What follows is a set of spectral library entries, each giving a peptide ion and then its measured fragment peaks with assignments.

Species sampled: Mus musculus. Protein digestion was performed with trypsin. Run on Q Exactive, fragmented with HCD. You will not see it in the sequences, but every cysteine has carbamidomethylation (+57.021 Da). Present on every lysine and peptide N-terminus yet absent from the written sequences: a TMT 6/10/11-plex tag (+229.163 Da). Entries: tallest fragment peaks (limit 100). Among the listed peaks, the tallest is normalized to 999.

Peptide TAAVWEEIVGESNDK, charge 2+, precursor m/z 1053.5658
101.072 43
102.056 21 <imm(E)>
110.072 130
112.087 26
115.087 24
120.081 206
136.076 186
141.103 19
155.082 47
158.093 55
159.092 23 <imm(W)>
169.097 46
173.092 22
173.150 50
175.119 234
175.157 26
176.160 66
185.092 23
186.153 46
188.160 84
197.129 19
201.123 20
213.087 45
226.119 20
229.167 19
230.159 22
230.171 999 <cleaved tag>
241.094 45
243.135 40
245.077 54
248.181 46
255.145 19
273.213 54
279.097 40
284.124 21
303.223 46 <a(1)>
313.243 21
315.260 48
331.218 121 <b(1)>
343.254 76
344.215 20
345.198 91
369.225 150
370.136 26
374.261 46 <a(2)>
376.276 667 <y(1)>
386.260 43
402.256 190 <b(2)>
412.276 109
429.303 50
435.272 24
445.299 60 <a(3)>
463.308 24
472.294 57
473.293 385 <b(3)>
490.320 105
491.301 32 <y(2)>
505.318 72
519.174 20
536.307 58
544.368 23 <a(4)>
572.362 185 <b(4)>
574.297 21
588.359 22
605.348 21 <y(3)>
612.264 24
613.785 26
621.361 91
635.376 42
674.356 21
692.379 82 <y(4)>
708.418 20
728.911 102
732.393 21
734.852 22
741.305 63
750.400 83
758.440 21 <b(5)>
765.436 55
785.377 19
799.367 19
813.402 19
843.472 20
854.391 42
863.485 41
874.486 49
878.441 113 <y(6)>
887.484 26 <b(6)>
966.531 23
974.516 19
977.514 25 <y(7)>
1007.515 21
1016.525 74 <b(7)>
1029.495 50
1034.843 23
1035.175 214
1035.508 174
1035.841 129
1131.615 19
1466.196 19
Probability: 99%

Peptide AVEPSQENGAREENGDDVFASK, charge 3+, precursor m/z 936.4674
100.104 17
104.090 27
104.127 22
120.081 20 <imm(F)>
173.150 40
176.160 49
186.153 54
188.160 91
226.082 19
229.167 35
230.170 999 <cleaved tag>
273.212 273 <a(1)>
300.205 17
301.207 571 <b(1)>
306.181 18
309.120 17
313.244 21
372.281 140 <a(2)>
376.276 255 <y(1)>
399.293 20
400.276 385 <b(2)>
429.266 37
442.193 21 <int EPSQ>
445.298 17 <y(2)-H2O>
463.308 306 <y(2)>
501.324 131 <a(3)>
505.319 119
528.316 17
529.319 619 <b(3)>
534.345 234 <y(3)>
558.308 42
571.288 37
601.349 18
617.334 16
620.345 30
626.371 29 <b(4)>
673.906 86
681.413 170 <y(4)>
684.857 28 <b(11)^2>
713.403 31 <b(5)>
733.431 19
735.379 19
780.482 250 <y(5)>
788.438 19
799.902 29
813.469 18 <a(6)>
813.902 26 <b(13)^2>
814.399 40 <b(13)^2+i>
841.463 62 <b(6)>
861.492 18
862.924 21
870.925 29 <b(14)^2>
880.453 18
895.509 193 <y(6)>
902.495 36
908.442 21
910.476 21
911.439 19
916.147 23
916.482 190
919.448 62 <y(15)^2>
930.466 39 <precursor-H2O^3>
930.794 103 <precursor-NH3^3>
942.507 19 <a(7)>
943.976 18
944.454 58
948.439 19 <b(16)-NH3^2>
956.946 114 <b(16)^2>
966.453 19
970.508 67 <b(7)>
988.522 17
1005.948 37 <b(17)-NH3^2>
1010.530 18 <y(7)>
1014.459 163 <b(17)^2>
1014.960 221 <b(17)^2+i>
1058.415 19
1063.997 19 <b(18)^2>
1067.562 33 <y(8)>
1084.551 25 <b(8)>
1122.061 19
1131.031 16 <y(19)-H2O^2>
1131.532 35 <y(19)-NH3^2>
1138.028 23
1140.041 98 <y(19)^2>
1181.602 40 <y(9)>
1196.067 18
1217.068 20
1254.100 30 <y(21)^2>
1287.151 20
1289.616 23
1295.661 31
1308.126 16
1310.637 19 <y(10)>
1316.622 28
1325.129 21
1325.633 85
1384.572 44
1401.629 19
1499.599 52
1871.792 20
Probability: 99%